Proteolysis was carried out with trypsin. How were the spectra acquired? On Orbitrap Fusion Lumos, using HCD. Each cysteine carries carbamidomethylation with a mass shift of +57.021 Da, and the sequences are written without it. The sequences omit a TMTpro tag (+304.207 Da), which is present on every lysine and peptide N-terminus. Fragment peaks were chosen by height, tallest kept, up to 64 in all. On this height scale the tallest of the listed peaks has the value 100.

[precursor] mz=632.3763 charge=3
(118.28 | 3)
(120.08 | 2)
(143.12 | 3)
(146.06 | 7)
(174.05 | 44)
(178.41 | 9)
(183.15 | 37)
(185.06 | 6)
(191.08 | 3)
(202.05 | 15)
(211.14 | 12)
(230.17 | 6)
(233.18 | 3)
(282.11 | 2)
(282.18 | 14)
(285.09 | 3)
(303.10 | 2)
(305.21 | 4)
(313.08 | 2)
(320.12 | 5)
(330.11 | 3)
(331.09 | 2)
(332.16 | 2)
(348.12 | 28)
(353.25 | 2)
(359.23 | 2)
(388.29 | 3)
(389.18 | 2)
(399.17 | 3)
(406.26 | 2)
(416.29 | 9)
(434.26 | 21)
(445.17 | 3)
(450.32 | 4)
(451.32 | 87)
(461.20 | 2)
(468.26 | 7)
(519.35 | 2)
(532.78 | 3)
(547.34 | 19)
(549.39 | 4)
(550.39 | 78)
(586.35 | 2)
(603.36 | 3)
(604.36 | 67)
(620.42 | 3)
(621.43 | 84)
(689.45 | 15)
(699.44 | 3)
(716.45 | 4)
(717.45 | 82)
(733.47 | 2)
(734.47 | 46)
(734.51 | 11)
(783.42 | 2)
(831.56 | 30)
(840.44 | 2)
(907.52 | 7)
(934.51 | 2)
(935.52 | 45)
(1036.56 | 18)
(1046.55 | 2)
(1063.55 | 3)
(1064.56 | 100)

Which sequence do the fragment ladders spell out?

Charge 3+ and m/z 632.3763 put the neutral mass of the precursor at 1894.107 Da.

We read the y series from the C-terminus, starting from water plus a proton (19.018):
y1 451.32: +432.30 = K(+304.21)
y2 550.39: +99.07 = V
y3 621.43: +71.04 = A
y4 734.51: +113.08 = L/I
y5 831.56: +97.05 = P
MH+ exceeds the last y ion by 1063.55, corresponding to a gap, not read here

b-ion ladder, read starting at the N-terminus, from a single proton (1.007):
b1 434.26: +433.25 = E with the terminal +304.21
b2 547.34: +113.08 = L/I
b3 604.36: +57.02 = G
b4 717.45: +113.09 = L/I
b ion 935.52: +218.07 = a mass that would fit A + M(+15.99), or M + S
b ion 1064.56: +129.04 = E

The steps fix ELGL[218.07 Da]EPLAVK, where a mass stands for residues that they leave open. Each L may be isoleucine.

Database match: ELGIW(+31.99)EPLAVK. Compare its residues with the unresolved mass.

Gap 218.07 -> W(+31.99) (218.069)
Peptide mass: 1894.106 Da (calculated).

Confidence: 90%
Annotated peaks:
* 451.32 = y_1
* 550.39 = y_2
* 621.43 = y_3
* 734.51 = y_4
* 831.56 = y_5
* 416.29 = y_5(2+)
* 434.26 = b_1
* 547.34 = b_2
* 604.36 = b_3
* 717.45 = b_4
* 935.52 = b_5
* 1064.56 = b_6
* 586.35 = b_3-18
* 699.44 = b_4-18
* 1046.55 = b_6-18
* 406.26 = a_1
* 519.35 = a_2
* 689.45 = a_4
* 907.52 = a_5
* 1036.56 = a_6
* 183.15 = int. PL-28
* 211.14 = int. PL
* 282.18 = int. PLA
* 320.12 = int. W(+31.99)E-28
* 330.11 = int. W(+31.99)E-18
* 332.16 = int. IW(+31.99)
* 348.12 = int. W(+31.99)E
* 389.18 = int. GIW(+31.99)
* 445.17 = int. W(+31.99)EP
* 461.20 = int. IW(+31.99)E
* 305.21 = whole tag